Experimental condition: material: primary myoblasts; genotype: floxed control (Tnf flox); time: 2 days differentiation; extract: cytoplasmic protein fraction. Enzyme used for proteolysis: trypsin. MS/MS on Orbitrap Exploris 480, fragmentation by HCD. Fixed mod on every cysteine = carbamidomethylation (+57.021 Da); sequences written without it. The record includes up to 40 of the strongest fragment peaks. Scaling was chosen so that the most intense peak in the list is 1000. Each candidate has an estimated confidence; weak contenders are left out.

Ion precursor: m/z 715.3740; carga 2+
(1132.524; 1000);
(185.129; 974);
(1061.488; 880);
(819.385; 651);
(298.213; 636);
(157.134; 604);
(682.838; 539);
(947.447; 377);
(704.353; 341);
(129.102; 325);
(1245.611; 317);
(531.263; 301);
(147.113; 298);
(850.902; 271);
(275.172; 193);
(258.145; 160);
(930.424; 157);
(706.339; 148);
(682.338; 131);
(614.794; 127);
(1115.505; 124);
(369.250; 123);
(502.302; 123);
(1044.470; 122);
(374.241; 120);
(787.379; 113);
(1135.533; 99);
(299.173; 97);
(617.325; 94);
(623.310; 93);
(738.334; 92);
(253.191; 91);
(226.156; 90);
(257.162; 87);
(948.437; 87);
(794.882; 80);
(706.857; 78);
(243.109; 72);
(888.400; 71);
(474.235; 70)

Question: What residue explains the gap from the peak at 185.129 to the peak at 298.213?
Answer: That is a gap of 113.084, so it matches leucine or isoleucine (L/I) (residue mass 113.084).

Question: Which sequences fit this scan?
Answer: ALLANQDSDQVQK (0.90)

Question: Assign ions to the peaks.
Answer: 129.102 = y1-H2O | 147.113 = y1 | 157.134 = a2 | 185.129 = b2 | 243.109 = internal NQ | 257.162 = y2-H2O | 258.145 = y2-NH3 | 275.172 = y2 | 298.213 = b3 | 299.173 = internal LAN | 369.250 = b4 | 374.241 = y3 | 502.302 = y4 | 614.794 = y11-NH3^2+ | 617.325 = y5 | 623.310 = y11^2+ | 704.353 = y6 | 706.857 = p-NH3^2+ | 819.385 = y7 | 930.424 = y8-NH3 | 947.447 = y8 | 1044.470 = y9-NH3 | 1061.488 = y9 | 1115.505 = y10-NH3 | 1132.524 = y10 | 1245.611 = y11

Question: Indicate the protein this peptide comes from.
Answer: Serine--tRNA ligase, mitochondrial (Sars2, Q9JJL8), residues 119 to 131.

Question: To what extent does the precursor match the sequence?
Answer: Calc. m/z 715.3677, error +8.8 ppm.